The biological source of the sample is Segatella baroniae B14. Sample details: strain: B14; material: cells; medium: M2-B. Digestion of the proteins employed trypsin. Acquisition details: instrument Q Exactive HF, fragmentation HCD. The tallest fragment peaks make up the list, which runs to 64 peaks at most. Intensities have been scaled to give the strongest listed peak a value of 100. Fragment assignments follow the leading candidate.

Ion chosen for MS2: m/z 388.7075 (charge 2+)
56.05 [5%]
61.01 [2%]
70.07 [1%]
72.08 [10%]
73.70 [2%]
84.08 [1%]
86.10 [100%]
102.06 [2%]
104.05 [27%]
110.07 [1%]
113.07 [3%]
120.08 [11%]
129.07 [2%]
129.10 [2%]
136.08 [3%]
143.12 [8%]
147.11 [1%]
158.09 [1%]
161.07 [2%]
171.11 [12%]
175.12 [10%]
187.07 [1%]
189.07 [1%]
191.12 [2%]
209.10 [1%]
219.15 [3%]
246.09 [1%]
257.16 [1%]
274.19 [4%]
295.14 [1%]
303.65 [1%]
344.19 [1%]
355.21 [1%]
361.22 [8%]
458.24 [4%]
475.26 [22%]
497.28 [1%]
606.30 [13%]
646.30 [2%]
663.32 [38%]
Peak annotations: 86.10: imm(L/I), 663.32: y(6), 104.05: imm(M), 475.26: y(4), 606.30: y(5), 171.11: b(2), 72.08: imm(V), 175.12: y(1), 361.22: y(3), 143.12: a(2), 458.24: y(4)-NH3, 274.19: y(2), 161.07: internal GM-CO, 646.30: y(6)-NH3, 303.65: y(5) 2+, 189.07: internal GM, 158.09: y(1)-NH3, 246.09: internal MN, 257.16: y(2)-NH3, 344.19: y(3)-NH3, 295.14: y(5)-NH3 2+
Best hit: LGMNSVR (99%)
Modified residues: none
Elemental formula: C31H57N11O10S
Calculated mass: 775.4011 Da
Precursor error: -0.8 ppm
Cleavages seen: 6 of 6
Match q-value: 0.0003
Protein match: TonB-dependent receptor, plug (PBR_0363, D8DY14)
Location: 1026-1032
Taxon: Segatella baroniae
Order taken from the database: none